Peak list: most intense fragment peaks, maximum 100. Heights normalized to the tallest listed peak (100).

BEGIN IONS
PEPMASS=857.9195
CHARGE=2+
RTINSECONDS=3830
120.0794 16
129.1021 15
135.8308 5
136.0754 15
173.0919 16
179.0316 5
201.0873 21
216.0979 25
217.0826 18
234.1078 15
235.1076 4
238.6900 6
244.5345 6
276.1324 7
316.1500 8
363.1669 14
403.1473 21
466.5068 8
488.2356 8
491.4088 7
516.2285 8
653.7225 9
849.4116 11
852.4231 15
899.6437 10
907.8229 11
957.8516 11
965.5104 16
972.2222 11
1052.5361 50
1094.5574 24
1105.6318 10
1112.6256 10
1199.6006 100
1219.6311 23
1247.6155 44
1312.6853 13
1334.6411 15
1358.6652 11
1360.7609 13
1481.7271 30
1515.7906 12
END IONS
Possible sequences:
  AESDIFSIREVSFQS 99%
Mods: none | Calculated mass: 1713.8210 Da | Intensity explained: 72% | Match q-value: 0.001 | Source protein: Complement component 1 Q subcomponent-binding protein, mitochondrial (C1QBP, Q07021) | Residues: 199-213 | Protein's organism: Homo sapiens | Measured neutral mass: 1713.824 Da
Peak identities:
234.1078  y2
852.4231  y7
965.5104  y8
1052.5361  y9
1199.6006  y10
1312.6853  y11
201.0873  b2
403.1473  b4
516.2285  b5
1247.6155  b11
1334.6411  b12
1481.7271  b13
216.0979  y2-H2O
217.0826  y2-NH3
363.1669  y3-H2O
173.0919  a2
488.2356  a5
1219.6311  a11
849.4116  p-NH3²⁺
235.1076  internal FS
276.1324  internal FQ
316.1500  internal SDI
120.0794  F immonium

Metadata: Taxonomy: Homo sapiens. Sample conditions: strain: C1R.B*07:02; material: B-lymphoblastoid cells; genotype: transfected with HLA-B*07:02; treatment: uninfected; extract: HLA class I peptides immunopurified with W6/32 antibody; fraction: pool 6. The peptides were not produced by a protease digestion step. Spectra from Q Exactive.